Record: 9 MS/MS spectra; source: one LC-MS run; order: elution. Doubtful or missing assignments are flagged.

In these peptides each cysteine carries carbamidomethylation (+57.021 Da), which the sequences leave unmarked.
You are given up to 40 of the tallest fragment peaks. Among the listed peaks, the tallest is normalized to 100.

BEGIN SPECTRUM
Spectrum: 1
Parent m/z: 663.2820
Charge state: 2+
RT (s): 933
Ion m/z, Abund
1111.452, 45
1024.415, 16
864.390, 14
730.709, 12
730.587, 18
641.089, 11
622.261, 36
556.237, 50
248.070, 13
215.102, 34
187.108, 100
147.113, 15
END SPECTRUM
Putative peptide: DVSCK(gg)NCNSK (very high, 99%)
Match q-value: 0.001 | Order not fixed by the main ion series: D1-V2, N6-S9
Annotated peaks: {"y1": 147.11, "a2": 187.11, "b2": 215.10, "internal SC": 248.07, "y8(2+)": 556.24, "y5": 622.26, "y6": 864.39, "y7": 1024.42, "y8": 1111.45}

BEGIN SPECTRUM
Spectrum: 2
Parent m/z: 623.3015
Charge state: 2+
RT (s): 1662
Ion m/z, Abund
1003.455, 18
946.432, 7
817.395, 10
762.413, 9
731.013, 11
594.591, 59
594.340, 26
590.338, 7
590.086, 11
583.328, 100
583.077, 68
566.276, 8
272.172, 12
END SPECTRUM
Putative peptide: K(gg)GESGQSWPR (high, 90%)
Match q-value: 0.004 | Order not fixed by the main ion series: S4-W8, P9-R10
Annotated peaks: {"y2": 272.17, "y7": 817.40, "y8": 946.43, "y9": 1003.46}

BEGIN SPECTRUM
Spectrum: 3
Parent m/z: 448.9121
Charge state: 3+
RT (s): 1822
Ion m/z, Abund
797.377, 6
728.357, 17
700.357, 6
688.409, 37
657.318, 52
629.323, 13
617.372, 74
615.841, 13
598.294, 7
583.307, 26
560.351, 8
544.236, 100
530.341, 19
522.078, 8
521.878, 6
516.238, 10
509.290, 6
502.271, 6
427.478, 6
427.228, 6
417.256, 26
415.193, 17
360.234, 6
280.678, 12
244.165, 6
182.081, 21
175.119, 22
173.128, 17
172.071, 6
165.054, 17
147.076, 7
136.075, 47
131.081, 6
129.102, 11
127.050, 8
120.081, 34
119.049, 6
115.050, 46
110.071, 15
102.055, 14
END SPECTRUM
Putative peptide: REEELASLK(gg)R (very high, 99%)
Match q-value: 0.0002 | Order not fixed by the main ion series: R1-E3
Annotated peaks: {"Imm-E": 102.06, "y1": 175.12, "b3": 415.19, "y2": 417.26, "a4": 516.24, "y3": 530.34, "b4": 544.24, "y4": 617.37, "a5": 629.32, "b5": 657.32, "y5": 688.41, "a6": 700.36, "b6": 728.36, "b7-H2O": 797.38}

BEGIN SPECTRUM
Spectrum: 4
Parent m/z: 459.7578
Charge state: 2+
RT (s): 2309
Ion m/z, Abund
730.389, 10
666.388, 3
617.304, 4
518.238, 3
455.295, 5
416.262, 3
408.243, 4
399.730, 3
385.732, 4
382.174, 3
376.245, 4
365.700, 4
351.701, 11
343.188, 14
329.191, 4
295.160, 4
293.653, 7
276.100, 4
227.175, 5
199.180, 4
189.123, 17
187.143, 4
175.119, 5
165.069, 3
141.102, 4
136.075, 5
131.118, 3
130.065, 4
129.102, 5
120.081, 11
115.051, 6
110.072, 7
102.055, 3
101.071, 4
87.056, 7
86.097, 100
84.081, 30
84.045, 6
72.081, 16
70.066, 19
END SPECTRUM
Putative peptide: M(ox)QK(gg)VLLG (very high, 98%)
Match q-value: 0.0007 | Order not fixed by the main ion series: M1-Q2, L6-G7
Annotated peaks: {"Imm-V": 72.08, "Imm-Q-NH3": 84.05, "Imm-L/I": 86.10, "Imm-Q": 101.07, "y2": 189.12, "internal LL-CO": 199.18, "internal LL": 227.18, "b2": 276.10, "b5(2+)": 365.70, "internal K(gg)VL": 455.30, "b3": 518.24, "b4": 617.30, "b5-CH4SO": 666.39, "b5": 730.39}

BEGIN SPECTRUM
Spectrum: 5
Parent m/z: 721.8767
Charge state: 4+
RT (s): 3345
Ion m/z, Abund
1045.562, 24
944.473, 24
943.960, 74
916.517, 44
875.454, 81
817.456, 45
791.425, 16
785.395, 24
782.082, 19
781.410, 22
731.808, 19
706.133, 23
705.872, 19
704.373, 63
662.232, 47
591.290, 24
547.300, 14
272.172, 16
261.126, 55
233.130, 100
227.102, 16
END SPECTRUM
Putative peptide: M(ox)LSALSHKQIEVEDK(gg)EVLISNGWK (moderate, 75%); M(ox)LSALSHK(gg)QIEVEDKEVLISNGWK (very low, 15%)
Annotated peaks under the best match: {"a2": 233.13, "b2": 261.13, "y5": 591.29, "y6": 704.37, "precursor-CH4SO(4+)": 705.87, "y7": 817.46, "y22(3+)": 875.45, "y8": 916.52, "y9": 1045.56}

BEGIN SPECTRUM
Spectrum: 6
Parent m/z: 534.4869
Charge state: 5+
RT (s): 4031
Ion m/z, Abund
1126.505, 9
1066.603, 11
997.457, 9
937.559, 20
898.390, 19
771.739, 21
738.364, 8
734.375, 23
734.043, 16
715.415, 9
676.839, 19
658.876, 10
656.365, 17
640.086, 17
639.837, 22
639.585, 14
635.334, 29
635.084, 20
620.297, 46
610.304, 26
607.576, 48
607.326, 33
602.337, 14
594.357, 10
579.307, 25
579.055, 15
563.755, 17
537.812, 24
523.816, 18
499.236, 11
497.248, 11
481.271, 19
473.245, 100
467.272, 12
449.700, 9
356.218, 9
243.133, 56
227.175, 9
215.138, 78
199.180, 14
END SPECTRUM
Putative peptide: IEILWRPLTGHLLEVCQHPNSR (very high, 99%)
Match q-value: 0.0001 | Order not fixed by the main ion series: I1-E2, W5-G10, P19-R22
Annotated peaks: {"internal IL-CO": 199.18, "a2": 215.14, "internal IL": 227.18, "b2": 243.13, "b3": 356.22, "y7(2+)": 449.70, "y4": 473.25, "y12(3+)": 497.25, "y8(2+)": 499.24, "y9(2+)": 563.76, "y5": 610.30, "y10(2+)": 620.30, "b11(2+)": 658.88, "y11(2+)": 676.84, "b12(2+)": 715.42, "y18(3+)": 734.04, "y18(3+)+i": 734.38, "y6": 738.36, "y19(3+)": 771.74, "y7": 898.39, "y8": 997.46, "y9": 1126.51}

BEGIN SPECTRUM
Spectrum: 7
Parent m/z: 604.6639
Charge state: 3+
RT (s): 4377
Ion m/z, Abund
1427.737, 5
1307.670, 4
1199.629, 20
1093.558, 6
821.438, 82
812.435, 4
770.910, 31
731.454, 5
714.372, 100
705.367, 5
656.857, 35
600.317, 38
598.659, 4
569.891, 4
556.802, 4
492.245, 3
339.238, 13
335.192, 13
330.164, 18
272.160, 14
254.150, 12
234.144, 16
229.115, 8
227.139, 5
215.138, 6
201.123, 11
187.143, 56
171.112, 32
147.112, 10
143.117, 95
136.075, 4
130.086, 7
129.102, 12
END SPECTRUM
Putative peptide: AVTLDK(gg)DAYYRRVK (high, 90%)
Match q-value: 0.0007 | Order not fixed by the main ion series: A1-V2, K6-V13
Annotated peaks: {"y1-H2O": 129.10, "y1-NH3": 130.09, "Imm-Y": 136.08, "a2": 143.12, "y1": 147.11, "b2": 171.11, "internal TL-CO": 187.14, "internal VT": 201.12, "internal TL": 215.14, "internal LD": 229.12, "b3-H2O": 254.15, "b3": 272.16, "internal TLD": 330.16, "precursor-H2O(3+)": 598.66, "y9(2+)": 656.86, "y10-H2O(2+)": 705.37, "y10(2+)": 714.37, "y11(2+)": 770.91, "y12-H2O(2+)": 812.44, "y12(2+)": 821.44, "y10": 1427.74}

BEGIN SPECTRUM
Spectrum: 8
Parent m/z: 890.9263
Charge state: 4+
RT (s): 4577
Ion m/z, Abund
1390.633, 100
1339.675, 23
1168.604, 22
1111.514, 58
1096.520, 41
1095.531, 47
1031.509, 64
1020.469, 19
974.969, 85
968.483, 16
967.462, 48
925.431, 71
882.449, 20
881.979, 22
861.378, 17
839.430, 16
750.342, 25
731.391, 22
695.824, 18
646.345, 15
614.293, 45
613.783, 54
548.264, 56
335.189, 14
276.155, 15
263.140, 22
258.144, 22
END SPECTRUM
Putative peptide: DVM(ox)QNHLLQMLCLVAMEKPATTGSDDVRDEK (high, 90%)
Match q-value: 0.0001 | Order not fixed by the main ion series: D1-L8, A15-K18, P19-T22, G23-D26, V27-D29, E30-K31
Annotated peaks: {"y2-H2O": 258.14, "y2": 276.16, "b9(2+)": 548.26, "b10(2+)": 613.78, "y5": 646.35, "y13(2+)": 695.82, "b12(2+)": 750.34, "y17(2+)": 925.43, "b8": 967.46, "y18(2+)": 974.97, "y9": 1020.47, "y19(2+)": 1031.51, "b9": 1095.53, "y20(2+)": 1111.51, "y13": 1390.63}

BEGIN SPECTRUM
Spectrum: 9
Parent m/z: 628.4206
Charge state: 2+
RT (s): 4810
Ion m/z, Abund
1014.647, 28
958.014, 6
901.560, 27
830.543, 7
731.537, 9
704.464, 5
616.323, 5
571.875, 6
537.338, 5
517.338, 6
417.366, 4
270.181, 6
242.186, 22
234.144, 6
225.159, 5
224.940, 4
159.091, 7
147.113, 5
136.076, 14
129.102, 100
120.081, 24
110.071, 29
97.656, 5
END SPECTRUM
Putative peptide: LKIASLLGLLSK (very high, 99%)
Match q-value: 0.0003 | Order not fixed by the main ion series: S5-L7, G8-L10
Annotated peaks: {"y1-H2O": 129.10, "y1": 147.11, "b2-NH3": 225.16, "y2": 234.14, "b2": 242.19, "y5": 517.34, "y11(2+)": 571.88, "y8": 830.54, "y9": 901.56, "y10": 1014.65}

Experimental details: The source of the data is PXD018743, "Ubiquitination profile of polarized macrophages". Sample from Mus musculus. Sample details: material: macrophages; treatment: interleukin-4; extract: K-ε-GG ubiquitin remnant peptide enrichment. The proteins had been digested by trypsin. Acquisition details: instrument Q Exactive, fragmentation HCD.